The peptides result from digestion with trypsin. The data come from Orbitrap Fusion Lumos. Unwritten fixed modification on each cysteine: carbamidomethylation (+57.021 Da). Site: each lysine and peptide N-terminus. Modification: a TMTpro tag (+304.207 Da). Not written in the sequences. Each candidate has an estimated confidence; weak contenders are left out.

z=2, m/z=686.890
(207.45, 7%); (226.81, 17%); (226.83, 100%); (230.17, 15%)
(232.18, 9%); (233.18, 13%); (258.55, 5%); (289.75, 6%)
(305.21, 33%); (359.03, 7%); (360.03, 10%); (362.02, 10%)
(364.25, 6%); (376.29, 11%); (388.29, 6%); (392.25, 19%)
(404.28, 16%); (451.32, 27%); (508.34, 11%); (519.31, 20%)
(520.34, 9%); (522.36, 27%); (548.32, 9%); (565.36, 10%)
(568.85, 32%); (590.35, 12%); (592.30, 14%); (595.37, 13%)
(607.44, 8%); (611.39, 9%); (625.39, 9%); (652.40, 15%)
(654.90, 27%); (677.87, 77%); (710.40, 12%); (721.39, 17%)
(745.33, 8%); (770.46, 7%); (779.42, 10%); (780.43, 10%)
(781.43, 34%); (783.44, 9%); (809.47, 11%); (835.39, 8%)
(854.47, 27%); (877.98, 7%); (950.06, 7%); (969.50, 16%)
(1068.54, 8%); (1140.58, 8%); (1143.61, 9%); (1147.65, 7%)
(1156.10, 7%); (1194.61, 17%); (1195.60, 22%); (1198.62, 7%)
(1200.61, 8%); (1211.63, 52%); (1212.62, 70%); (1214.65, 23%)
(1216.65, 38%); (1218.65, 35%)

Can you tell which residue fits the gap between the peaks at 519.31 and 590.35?
The observed gap, 71.04, agrees with the residue mass of alanine (A), 71.04.

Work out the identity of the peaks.
451.32: y_1, 508.34: y_2, 565.36: y_3, 652.40: y_4, 783.44: y_5, 854.47: y_6, 969.50: y_7, 404.28: b_1, 519.31: b_2, 590.35: b_3, 721.39: b_4, 376.29: a_1, 305.21: tag ion

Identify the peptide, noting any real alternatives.
* VN(+0.98)AMSGGK | 99%

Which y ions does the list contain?
y1, y2, y3, y4, y5, y6 and y7.